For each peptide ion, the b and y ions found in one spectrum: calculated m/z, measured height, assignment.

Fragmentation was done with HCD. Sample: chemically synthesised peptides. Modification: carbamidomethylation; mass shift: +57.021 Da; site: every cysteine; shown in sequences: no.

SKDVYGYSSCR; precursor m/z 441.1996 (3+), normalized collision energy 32
	175.1190 [10%] y1
	211.5945 [2%] y3++
	216.1343 [5%] b2
	255.1105 [4%] y4++
	331.1612 [8%] b3
	335.1496 [12%] y2
	336.6421 [1%] y5++
	422.1816 [39%] y3
	430.2296 [10%] b4
	494.2245 [3%] b9++
	509.2137 [100%] y4
	593.2930 [2%] b5
	650.3144 [12%] b6
	672.2770 [13%] y5
	729.2985 [21%] y6
	813.3777 [1%] b7
	892.3618 [1%] y7

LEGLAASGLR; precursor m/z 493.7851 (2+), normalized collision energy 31
	175.1190 [5%] y1
	243.1339 [38%] b2
	287.6690 [1%] y6++
	288.2030 [1%] y2
	300.1554 [33%] b3
	344.2110 [1%] y7++
	345.2245 [4%] y3
	413.2395 [3%] b4
	432.2565 [16%] y4
	503.2936 [31%] y5
	574.3307 [62%] y6
	642.3457 [1%] b7
	687.4148 [8%] y7
	744.4363 [100%] y8
	873.4789 [17%] y9

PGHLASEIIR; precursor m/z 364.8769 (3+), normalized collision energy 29
	175.1190 [55%] y1
	203.1159 [11%] b4++
	238.6344 [13%] b5++
	282.1505 [4%] b6++
	288.2030 [50%] y2
	292.1404 [100%] b3
	401.2871 [64%] y3
	405.2245 [40%] b4
	476.2616 [10%] b5
	530.3297 [28%] y4
	563.2936 [3%] b6
	617.3617 [83%] y5
	688.3988 [19%] y6
	692.3362 [3%] b7
	801.4828 [3%] y7

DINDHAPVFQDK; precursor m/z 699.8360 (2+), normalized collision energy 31
	147.1128 [41%] y1
	229.1183 [20%] b2
	262.1397 [48%] y2
	343.1612 [8%] b3
	390.1983 [17%] y3
	458.1881 [7%] b4
	471.2456 [20%] y8++
	528.7591 [8%] y9++
	537.2667 [41%] y4
	585.7805 [31%] y10++
	595.2471 [45%] b5
	642.3226 [28%] y11++
	666.2842 [86%] b6
	733.3879 [100%] y6
	763.3369 [9%] b7
	804.4250 [60%] y7
	862.4053 [43%] b8
	941.4839 [23%] y8
	1009.4738 [19%] b9
	1056.5109 [13%] y9
	1137.5323 [12%] b10
	1170.5538 [11%] y10
	1252.5593 [6%] b11

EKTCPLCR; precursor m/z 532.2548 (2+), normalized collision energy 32
	175.1190 [16%] y1
	258.1448 [11%] b2
	359.1925 [4%] b3
	467.7335 [14%] y7++
	545.2864 [83%] y4
	705.3171 [43%] y5
	806.3647 [100%] y6

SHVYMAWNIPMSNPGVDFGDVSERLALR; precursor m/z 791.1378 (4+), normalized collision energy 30
	175.1190 [11%] y1
	225.0982 [7%] b2
	324.1666 [7%] b3
	438.1971 [4%] b7++
	472.2878 [4%] y8++
	487.2299 [6%] b4
	495.2185 [5%] b8++
	544.2898 [3%] y15+++
	618.2704 [10%] b5
	631.8462 [14%] y11++
	687.3458 [12%] y19+++
	689.3076 [25%] b6
	767.4046 [8%] y14++
	815.9310 [38%] y15++
	872.9525 [7%] y16++
	875.3868 [12%] b7
	892.4405 [3%] y24+++
	916.4685 [19%] y17++
	943.5684 [6%] y8
	981.9887 [10%] y18++
	989.4298 [28%] b8
	996.4775 [3%] b27+++
	1030.5151 [100%] y19++
	1087.0571 [3%] y20++
	1102.5139 [10%] b9
	1262.6852 [6%] y11

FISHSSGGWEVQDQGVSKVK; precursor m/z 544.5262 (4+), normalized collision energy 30
	147.1128 [5%] y1
	246.1812 [1%] y2
	261.1598 [1%] b2
	363.2084 [1%] y10+++
	373.2320 [1%] y7++
	430.7455 [2%] y8++
	461.3082 [3%] y4
	468.2490 [1%] y12+++
	480.2221 [2%] b9++
	485.2507 [1%] b4
	487.2562 [1%] y13+++
	494.7747 [3%] y9++
	535.2740 [1%] y15+++
	544.3090 [100%] y10++
	594.2776 [1%] b11++
	608.8303 [4%] y11++
	609.9710 [1%] y17+++
	617.3981 [5%] y6
	638.9817 [5%] y18+++
	658.3069 [2%] b12++
	659.3148 [1%] b6
	676.6763 [2%] y19+++
	676.9973 [2%] b19+++
	716.3362 [1%] b7
	730.3806 [1%] y13++
	745.4567 [1%] y7
	758.8914 [1%] y14++
	773.3577 [3%] b8
	845.9234 [1%] y16++
	860.4836 [3%] y8
	959.4370 [3%] b9
	988.5422 [2%] y9
	1088.4796 [2%] b10

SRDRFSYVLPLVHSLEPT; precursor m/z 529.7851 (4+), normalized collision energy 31
	120.0655 [5%] y1
	217.1183 [51%] y2
	359.1674 [2%] b3
	456.7198 [4%] b7++
	506.2540 [13%] b8++
	524.2878 [30%] b13+++
	553.2985 [56%] b14+++
	562.7960 [28%] b9++
	590.9932 [12%] b15+++
	611.3224 [5%] b10++
	625.0000 [20%] y16+++
	634.0074 [100%] b16+++
	666.3583 [6%] b17+++
	667.8644 [42%] b11++
	717.3986 [59%] b12++
	785.9281 [6%] b13++

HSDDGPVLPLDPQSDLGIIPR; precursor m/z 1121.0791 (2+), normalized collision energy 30
	225.0982 [10%] b2
	272.1717 [20%] y2
	340.1252 [9%] b3
	455.1521 [37%] b4
	512.1736 [18%] b5
	555.3613 [6%] y5
	668.4454 [26%] y6
	708.2947 [33%] b7
	821.3788 [76%] b8
	1095.6157 [100%] y10
	1146.5426 [24%] b11
	1420.7794 [45%] y13

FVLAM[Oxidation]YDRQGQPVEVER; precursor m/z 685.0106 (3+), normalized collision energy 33
	175.1190 [40%] y1
	247.1441 [100%] b2
	304.1616 [4%] y2
	360.2282 [16%] b3
	364.7005 [21%] y6++
	403.2299 [18%] y3
	431.2653 [6%] b4
	532.2725 [19%] y4
	599.3204 [38%] y10++
	631.3409 [12%] y5
	656.8339 [12%] y11++
	728.3937 [92%] y6
	738.3655 [45%] y12++
	811.8832 [43%] y13++
	847.4017 [64%] y14++
	856.4523 [13%] y7
	903.9438 [94%] y15++
	913.4738 [12%] y8
	953.4780 [12%] y16++
	1041.5323 [6%] y9

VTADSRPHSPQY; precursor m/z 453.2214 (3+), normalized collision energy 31
	182.0812 [85%] y1
	201.1234 [60%] b2
	310.1397 [16%] y2
	387.1874 [8%] b4
	407.1925 [100%] y3
	432.7198 [10%] b8++
	476.2358 [22%] b9++
	486.2383 [37%] y8++
	494.2245 [25%] y4
	524.7621 [12%] b10++
	543.7518 [10%] y9++
	579.2703 [51%] y10++
	588.7914 [18%] b11++
	629.7942 [77%] y11++
	728.3362 [8%] y6
	864.4323 [5%] b8
	884.4373 [2%] y7
	951.4643 [9%] b9
	971.4694 [5%] y8
	1086.4963 [10%] y9

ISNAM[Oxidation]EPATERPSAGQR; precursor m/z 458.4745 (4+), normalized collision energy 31
	175.1190 [34%] y1
	201.1234 [22%] b2
	308.1641 [3%] y6++
	315.1663 [15%] b3
	360.1990 [4%] y3
	386.2034 [55%] b4
	390.5389 [4%] y11+++
	431.2361 [2%] y4
	450.7359 [17%] y8++
	501.2598 [31%] y9++
	506.2439 [6%] y14+++
	518.2681 [3%] y5
	536.7783 [20%] y10++
	585.3047 [100%] y11++
	615.3209 [27%] y6
	649.8260 [12%] y12++
	662.2814 [6%] b6
	723.3437 [9%] y13++
	758.8622 [3%] y14++

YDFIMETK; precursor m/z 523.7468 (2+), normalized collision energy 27
	147.1128 [5%] y1
	248.1605 [19%] y2
	279.0975 [54%] b2
	377.2031 [7%] y3
	384.7017 [5%] y6++
	426.1660 [17%] b3
	508.2436 [47%] y4
	539.2500 [2%] b4
	621.3276 [36%] y5
	768.3961 [100%] y6
	883.4230 [59%] y7